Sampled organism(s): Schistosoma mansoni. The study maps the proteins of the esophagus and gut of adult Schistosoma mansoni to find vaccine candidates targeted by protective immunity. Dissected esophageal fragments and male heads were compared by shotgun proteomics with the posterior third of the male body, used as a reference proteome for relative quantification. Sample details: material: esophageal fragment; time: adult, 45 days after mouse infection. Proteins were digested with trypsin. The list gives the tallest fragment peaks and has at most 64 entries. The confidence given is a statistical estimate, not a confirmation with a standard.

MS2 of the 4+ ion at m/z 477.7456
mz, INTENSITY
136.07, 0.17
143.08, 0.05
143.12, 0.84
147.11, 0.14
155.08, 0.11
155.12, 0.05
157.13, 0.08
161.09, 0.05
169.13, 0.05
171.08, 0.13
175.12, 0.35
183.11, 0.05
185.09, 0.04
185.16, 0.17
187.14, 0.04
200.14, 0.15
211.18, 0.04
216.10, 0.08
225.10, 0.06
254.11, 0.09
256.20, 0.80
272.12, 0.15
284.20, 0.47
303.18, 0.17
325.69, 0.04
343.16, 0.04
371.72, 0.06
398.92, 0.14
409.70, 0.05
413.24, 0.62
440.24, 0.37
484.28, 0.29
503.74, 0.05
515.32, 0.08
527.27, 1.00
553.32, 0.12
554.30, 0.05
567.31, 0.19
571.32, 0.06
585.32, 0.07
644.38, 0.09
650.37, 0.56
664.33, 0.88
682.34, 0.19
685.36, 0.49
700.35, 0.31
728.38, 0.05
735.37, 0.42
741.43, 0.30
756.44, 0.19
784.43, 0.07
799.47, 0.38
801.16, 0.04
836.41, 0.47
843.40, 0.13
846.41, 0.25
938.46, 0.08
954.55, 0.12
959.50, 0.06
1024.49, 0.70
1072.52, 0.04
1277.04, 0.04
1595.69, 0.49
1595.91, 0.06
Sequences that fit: {"[+57.0215]-IIEATDAISTTAHSHQR": "70%"}
Ions assigned: y1 175.12, y2 303.18, y3 440.24, y4 527.27, y5 664.33, y6 735.37, y7 836.41, y9 1024.49, b2 284.20, b3 413.24, b4 484.28, b5 585.32, b6 700.35, y7-H2O 2+ 409.70, y9-H2O 2+ 503.74, b5-H2O 567.31, b6-H2O 682.34, a1 143.12, a2 256.20, int HS 225.10